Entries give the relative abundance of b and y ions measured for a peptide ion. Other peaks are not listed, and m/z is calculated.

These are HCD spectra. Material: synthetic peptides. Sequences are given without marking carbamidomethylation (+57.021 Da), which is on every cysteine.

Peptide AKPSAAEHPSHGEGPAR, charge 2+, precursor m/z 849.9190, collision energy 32
175.119 4 y(1)
200.139 4 b(2)
343.209 1 y(3)
400.230 17 y(4)
454.223 2 y(9)++
455.261 2 b(5)
522.752 5 y(10)++
529.273 1 y(5)
586.294 10 y(6)
622.792 3 y(12)++
655.341 4 b(7)
658.311 6 y(13)++
701.827 4 y(14)++
723.353 5 y(7)
750.353 100 y(15)++
792.400 12 b(8)
810.385 5 y(8)
814.400 6 y(16)++
907.438 78 y(9)
1044.497 25 y(10)
1113.544 2 b(11)
1173.540 10 y(11)
1244.577 9 y(12)
1299.608 3 b(13)
1315.614 3 y(13)
1402.646 5 y(14)
1499.699 11 y(15)

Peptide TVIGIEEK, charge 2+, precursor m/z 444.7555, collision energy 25
201.123 38 b(2)
276.155 3 y(2)
314.207 3 b(3)
344.697 9 y(6)++
394.232 1 y(7)++
405.198 2 y(3)
518.282 2 y(4)
575.304 28 y(5)
688.388 100 y(6)
787.456 2 y(7)

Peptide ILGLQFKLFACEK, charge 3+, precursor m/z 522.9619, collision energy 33
147.113 8 y(1)
227.175 16 b(2)
276.155 5 y(2)
284.197 7 b(3)
436.186 15 y(3)
448.239 3 y(7)++
507.223 17 y(4)
521.773 4 y(8)++
585.802 10 y(9)++
642.344 9 y(10)++
654.292 26 y(5)
670.855 100 y(11)++
727.397 66 y(12)++
767.376 33 y(6)
800.503 3 b(7)
895.471 24 y(7)
1042.539 30 y(8)
1170.598 6 y(9)

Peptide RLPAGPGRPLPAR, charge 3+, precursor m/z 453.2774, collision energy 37
172.108 3 y(3)++
175.119 66 y(1)
184.126 5 b(3)++
270.192 19 b(2)
277.176 3 y(5)++
325.193 3 b(7)++
343.209 39 y(3)
355.227 2 y(6)++
403.243 34 b(8)++
432.264 5 y(8)++
438.282 15 b(4)
451.770 3 b(9)++
456.293 8 y(4)
460.775 8 y(9)++
495.304 56 b(5)
496.293 29 y(10)++
508.312 37 b(10)++
544.820 73 y(11)++
553.346 100 y(5)
556.838 3 b(11)++
592.357 13 b(6)
601.362 31 y(12)++
649.378 18 b(7)

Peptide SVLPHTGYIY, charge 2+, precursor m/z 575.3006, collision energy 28
182.081 100 y(1)
187.108 57 b(2)
295.165 16 y(2)
300.192 9 b(3)
428.222 3 b(8)++
482.250 5 y(8)++
534.303 3 b(5)
616.298 2 y(5)
635.351 5 b(6)
692.373 6 b(7)
753.357 15 y(6)
850.409 57 y(7)
855.436 85 b(8)
963.493 46 y(8)
968.520 60 b(9)

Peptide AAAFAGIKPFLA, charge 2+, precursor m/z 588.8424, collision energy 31
143.081 54 b(2)
203.139 19 y(2)
214.119 100 b(3)
350.207 2 y(3)
361.187 45 b(4)
373.234 4 y(7)++
432.224 12 b(5)
447.260 63 y(4)
482.287 2 y(9)++
489.246 14 b(6)
575.355 42 y(5)
602.330 12 b(7)
688.439 10 y(6)
745.461 89 y(7)
816.498 89 y(8)
963.566 30 y(9)
974.546 26 b(10)
1034.603 12 y(10)
1087.630 3 b(11)

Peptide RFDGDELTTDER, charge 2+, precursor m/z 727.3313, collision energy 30
175.119 16 y(1)
304.162 100 y(2)
419.204 28 b(3)
467.717 1 b(8)++
591.252 22 b(5)
720.295 6 b(6)
734.368 5 y(6)
833.379 4 b(7)
863.411 17 y(7)
934.427 2 b(8)
1035.459 23 y(9)
1150.486 77 y(10)
1279.544 10 b(11)
1297.554 5 y(11)

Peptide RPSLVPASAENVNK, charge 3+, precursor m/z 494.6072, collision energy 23
147.113 5 y(1)
261.156 3 y(2)
277.176 5 b(5)++
325.703 15 b(6)++
337.677 2 y(6)++
360.224 1 y(3)
361.221 4 b(7)++
381.193 6 y(7)++
404.737 3 b(8)++
440.256 1 b(9)++
454.277 33 b(4)
465.238 100 y(9)++
474.267 6 y(4)
553.346 86 b(5)
561.799 1 b(11)++
603.310 11 y(5)
674.347 8 y(6)
721.436 7 b(7)
761.379 19 y(7)
808.468 2 b(8)
832.416 7 y(8)
929.469 12 y(9)

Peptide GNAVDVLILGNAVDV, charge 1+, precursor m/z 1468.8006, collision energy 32
172.072 20 b(2)
243.109 62 b(3)
342.177 55 b(4)
457.204 55 b(5)
556.273 64 b(6)
669.357 100 b(7)
687.367 12 y(7)
782.441 53 b(8)
895.525 20 b(9)

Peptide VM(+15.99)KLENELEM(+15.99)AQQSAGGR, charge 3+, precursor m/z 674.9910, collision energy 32
175.119 11 y(1)
232.140 9 y(2)
247.111 23 b(2)
289.162 37 y(3)
360.199 32 y(4)
375.206 12 b(3)
430.713 11 b(7)++
447.231 92 y(5)
461.214 10 y(9)++
487.255 9 b(8)++
488.290 4 b(4)
551.776 14 b(9)++
575.290 100 y(6)
617.333 13 b(5)
625.294 16 b(10)++
660.812 2 b(11)++
703.348 73 y(7)
731.376 8 b(6)
774.385 76 y(8)
860.418 23 b(7)
888.931 4 y(16)++
921.421 35 y(9)
973.502 13 b(8)
1050.463 23 y(10)
1102.545 10 b(9)
1163.547 3 y(11)

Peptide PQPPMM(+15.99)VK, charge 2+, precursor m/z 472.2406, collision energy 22
226.119 58 b(2)
359.685 9 y(6)++
621.310 3 y(5)
718.363 100 y(6)